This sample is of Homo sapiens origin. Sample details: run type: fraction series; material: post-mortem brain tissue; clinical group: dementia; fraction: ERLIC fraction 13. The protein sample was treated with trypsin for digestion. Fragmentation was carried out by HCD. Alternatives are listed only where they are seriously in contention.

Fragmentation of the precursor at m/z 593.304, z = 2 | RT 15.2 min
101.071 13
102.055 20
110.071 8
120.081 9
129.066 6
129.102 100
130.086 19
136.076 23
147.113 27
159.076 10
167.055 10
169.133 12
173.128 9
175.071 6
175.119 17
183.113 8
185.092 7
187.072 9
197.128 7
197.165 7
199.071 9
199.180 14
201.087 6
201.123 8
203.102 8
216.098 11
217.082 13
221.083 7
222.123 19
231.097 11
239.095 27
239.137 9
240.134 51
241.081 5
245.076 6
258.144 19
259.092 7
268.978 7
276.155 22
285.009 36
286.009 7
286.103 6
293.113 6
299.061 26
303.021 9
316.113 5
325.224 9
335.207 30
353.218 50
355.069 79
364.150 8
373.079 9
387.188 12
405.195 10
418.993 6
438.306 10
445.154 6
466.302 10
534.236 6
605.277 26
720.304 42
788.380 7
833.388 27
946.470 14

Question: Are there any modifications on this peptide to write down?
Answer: Yes, the peptide has cyclisation to pyroglutamate on the N-terminus.

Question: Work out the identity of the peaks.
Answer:
147.113: y1
276.155: y2
405.195: y3
534.236: y4
605.277: y5
720.304: y6
833.388: y7
946.470: y8
240.134: b2
353.218: b3
466.302: b4
129.102: y1-18
130.086: y1-17
258.144: y2-18
387.188: y3-18
222.123: b2-18
335.207: b3-18
325.224: a3
438.306: a4
316.113: DAE internal
445.154: DAEE internal
101.071: imm(Q)
102.055: imm(E)

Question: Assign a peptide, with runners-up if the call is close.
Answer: (pyro)-QKLIDAEEEK
ID confidence: 99%

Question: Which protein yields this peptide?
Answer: Rab GTPase-activating protein 1 (RABGAP1, Q9Y3P9), residues 893 to 902.